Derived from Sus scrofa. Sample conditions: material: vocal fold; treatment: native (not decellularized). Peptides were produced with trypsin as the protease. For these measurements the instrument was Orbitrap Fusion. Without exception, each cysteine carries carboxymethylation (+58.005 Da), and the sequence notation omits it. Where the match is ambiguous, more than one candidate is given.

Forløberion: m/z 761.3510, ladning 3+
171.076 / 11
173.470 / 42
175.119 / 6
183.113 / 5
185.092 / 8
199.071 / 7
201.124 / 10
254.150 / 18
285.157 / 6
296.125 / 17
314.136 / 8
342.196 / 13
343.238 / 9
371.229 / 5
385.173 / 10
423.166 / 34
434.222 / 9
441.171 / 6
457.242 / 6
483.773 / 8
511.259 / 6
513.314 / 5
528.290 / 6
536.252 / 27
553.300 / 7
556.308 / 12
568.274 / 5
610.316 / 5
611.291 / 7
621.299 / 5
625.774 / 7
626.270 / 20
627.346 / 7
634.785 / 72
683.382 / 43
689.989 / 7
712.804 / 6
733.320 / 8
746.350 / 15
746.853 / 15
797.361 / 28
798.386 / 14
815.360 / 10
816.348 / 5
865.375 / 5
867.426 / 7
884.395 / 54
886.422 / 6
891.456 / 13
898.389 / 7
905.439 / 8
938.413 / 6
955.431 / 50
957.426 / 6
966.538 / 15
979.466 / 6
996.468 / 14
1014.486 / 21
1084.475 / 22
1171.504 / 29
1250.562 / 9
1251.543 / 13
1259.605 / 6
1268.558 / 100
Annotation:
m/z 175.119: y1 +R
m/z 423.166: y3 +SC
m/z 536.252: y4 +I
m/z 797.361: y6 +NF
m/z 884.395: y7 +S
m/z 955.431: y8 +A
m/z 1084.475: y9 +E
m/z 1171.504: y10 +S
m/z 1268.558: y11 +P
m/z 634.785: y11^2
m/z 201.124: b2 +VT
m/z 371.229: b4 +AV
m/z 556.308: b6 +NA
m/z 627.346: b7 +A
m/z 1014.486: b11
m/z 938.413: y8-NH3
m/z 1251.543: y11-NH3
m/z 625.774: y11-H2O^2
m/z 626.270: y11-NH3^2
m/z 183.113: b2-H2O
m/z 254.150: b3-H2O
m/z 610.316: b7-NH3
m/z 867.426: b10-H2O
m/z 996.468: b11-H2O
m/z 185.092: internal PS
m/z 285.157: internal AVN
m/z 296.125: internal SEP-H2O
m/z 314.136: internal SEP
m/z 385.173: internal PSEA
Candidates:
  VTAVNAAGNSEPSEASNFISCR | 99%
Mods: only the fixed ones | Elemental formula: C93H148N28O37S | Explained intensity: 63% | Backbone bonds with an ion: 13 of 21 | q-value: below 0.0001 | Precursor neutral mass: 2281.031 Da